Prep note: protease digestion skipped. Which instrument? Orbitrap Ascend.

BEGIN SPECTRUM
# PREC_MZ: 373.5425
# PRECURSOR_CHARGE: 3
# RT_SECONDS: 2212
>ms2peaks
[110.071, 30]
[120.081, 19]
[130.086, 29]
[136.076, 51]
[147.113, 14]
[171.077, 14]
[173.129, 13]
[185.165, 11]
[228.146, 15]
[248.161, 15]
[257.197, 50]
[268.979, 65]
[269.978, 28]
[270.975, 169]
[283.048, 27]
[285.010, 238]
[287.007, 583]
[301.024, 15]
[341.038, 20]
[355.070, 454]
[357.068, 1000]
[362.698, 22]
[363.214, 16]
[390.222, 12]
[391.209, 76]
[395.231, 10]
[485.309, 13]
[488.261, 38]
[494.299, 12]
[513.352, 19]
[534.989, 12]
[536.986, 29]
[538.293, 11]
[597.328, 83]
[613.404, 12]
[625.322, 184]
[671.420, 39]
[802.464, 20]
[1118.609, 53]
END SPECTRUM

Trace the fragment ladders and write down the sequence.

The precursor at m/z 373.5425, charge 3+, has a neutral mass of 1117.606 Da.

Start at 19.018 (water plus a proton) and follow the y series from the C-terminus:
y1 147.113: +128.095 = K
y2 248.161: +101.048 = T
y3 395.231: +147.070 = F
y4 494.299: +99.068 = V
Intact peptide (MH+) less the final y ion: 624.31 = a stretch that the mass alone does not identify

The b ions, taken from the N-terminus, build up from a proton (1.007):
b2 228.146: +227.139 = maybe A + R, or L/I + N, or Q + V; order not shown
b3 391.209: +163.063 = Y
b4 488.261: +97.052 = P
b5 625.322: +137.061 = H

Together the steps give [227.139]YPHVFTK, with each open stretch written as its mass.

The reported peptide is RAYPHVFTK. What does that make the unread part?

Gap 227.139 -> RA (227.138)
Total: 1117.603 Da calculated, 1117.606 Da from the precursor.

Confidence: near certain
Annotation: 110.071 is immonium H, 120.081 is immonium F, 130.086 is y1-17, 136.076 is immonium Y, 147.113 is y1, 228.146 is b2, 248.161 is y2, 362.698 is b6^2+, 363.214 is a3, 391.209 is b3, 395.231 is y3, 488.261 is b4, 494.299 is y4, 597.328 is a5, 625.322 is b5, 1118.609 is prec